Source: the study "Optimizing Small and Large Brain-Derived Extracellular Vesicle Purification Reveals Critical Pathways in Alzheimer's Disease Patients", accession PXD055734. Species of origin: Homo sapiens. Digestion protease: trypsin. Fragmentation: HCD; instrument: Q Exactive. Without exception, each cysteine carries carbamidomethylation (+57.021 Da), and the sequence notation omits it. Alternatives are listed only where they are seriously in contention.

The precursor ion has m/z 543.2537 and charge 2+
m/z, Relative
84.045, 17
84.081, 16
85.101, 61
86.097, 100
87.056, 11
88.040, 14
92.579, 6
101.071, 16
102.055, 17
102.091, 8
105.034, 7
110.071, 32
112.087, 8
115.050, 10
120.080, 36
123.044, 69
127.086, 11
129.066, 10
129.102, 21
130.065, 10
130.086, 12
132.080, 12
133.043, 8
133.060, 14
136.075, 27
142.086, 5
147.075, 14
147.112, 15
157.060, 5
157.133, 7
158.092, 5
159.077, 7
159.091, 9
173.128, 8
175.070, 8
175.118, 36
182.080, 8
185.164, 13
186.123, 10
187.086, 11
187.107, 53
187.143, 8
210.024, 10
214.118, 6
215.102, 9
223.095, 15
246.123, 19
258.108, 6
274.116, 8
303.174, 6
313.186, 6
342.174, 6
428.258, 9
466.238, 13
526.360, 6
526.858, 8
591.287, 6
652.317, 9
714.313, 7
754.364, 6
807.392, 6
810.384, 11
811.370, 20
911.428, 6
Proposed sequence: SSTGTWYQR 90%
Modifications: none; Calculated monoisotopic mass: 1084.4938 Da; Share of listed intensity explained: 20%; Bonds covered: 6 of 8; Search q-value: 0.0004; Source protein: Synaptic vesicle glycoprotein 2B (SV2B, Q7L1I2); Protein positions: 354-362; Cleavage: one end was not made by the enzyme; Order taken from the database: G4-T5
Peaks accounted for: imm. Q-NH3 = 84.05, imm. Q = 101.07, imm. R-NH3 = 112.09, imm. Y = 136.08, a2 = 147.08, b2-H2O = 157.06, y1-NH3 = 158.09, imm. W = 159.09, b2 = 175.07, y1 = 175.12, b3-H2O = 258.11, y2 = 303.17, y3 = 466.24, y4 = 652.32, y6 = 810.38, y7 = 911.43